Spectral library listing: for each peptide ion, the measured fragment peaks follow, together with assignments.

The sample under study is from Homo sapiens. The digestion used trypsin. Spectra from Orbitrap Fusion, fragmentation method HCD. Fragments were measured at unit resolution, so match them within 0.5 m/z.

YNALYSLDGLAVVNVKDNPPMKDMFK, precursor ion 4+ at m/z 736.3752
- 136.1 | 769 = immonium Y
- 145.2 | 399
- 173.1 | 357
- 175.1 | 145
- 183.2 | 142
- 185.2 | 152
- 211.2 | 192
- 228.2 | 140
- 233.1 | 154
- 251.1 | 137
- 278.1 | 563 = b2
- 282.1 | 161
- 300.2 | 141
- 324.3 | 119
- 349.2 | 508 = b3
- 350.2 | 112 = b3 iso1
- 377.2 | 162
- 385.2 | 126
- 403.1 | 195
- 413.2 | 317 = b7^2
- 414.3 | 88
- 417.3 | 235
- 464.3 | 261
- 498.3 | 87
- 502.3 | 169
- 526.3 | 341
- 577.4 | 169
- 586.4 | 587
- 587.4 | 283
- 588.4 | 96
- 621.4 | 98
- 635.6 | 1000
- 639.4 | 139
- 640.4 | 106
- 676.0 | 83 = y11^2
- 693.6 | 92
- 705.4 | 252
- 714.4 | 342
- 715.4 | 225
- 744.4 | 140
- 782.6 | 178 = y13^2
- 813.4 | 237
- 832.1 | 304 = y14^2
- 833.3 | 725
- 834.4 | 240
- 881.6 | 318 = y15^2
- 886.1 | 183
- 917.1 | 510 = y16^2
- 918.1 | 246
- 924.5 | 584
- 946.5 | 745
- 947.5 | 355
- 971.3 | 228
- 1002.2 | 351 = y18^2
- 1003.2 | 139
- 1051.6 | 70
- 1059.7 | 913 = y19^2
- 1060.6 | 479
- 1096.8 | 101
- 1107.6 | 106 = y9
- 1116.3 | 259 = y20^2
- 1117.2 | 102
- 1159.8 | 329 = y21^2
- 1160.7 | 218
- 1172.7 | 106
- 1222.6 | 53 = y10
- 1226.7 | 63
- 1240.9 | 64
- 1241.8 | 128
- 1269.6 | 41
- 1270.7 | 47
- 1327.6 | 33
- 1328.8 | 27
- 1350.6 | 42 = y11
- 1351.6 | 50
- 1352.7 | 22
- 1374.7 | 16
- 1420.8 | 20
- 1421.8 | 17
- 1426.7 | 10
- 1449.7 | 16 = y12
- 1523.7 | 10
- 1563.9 | 23 = y13
- 1565.7 | 12
- 1664.9 | 13
How sure: 0.99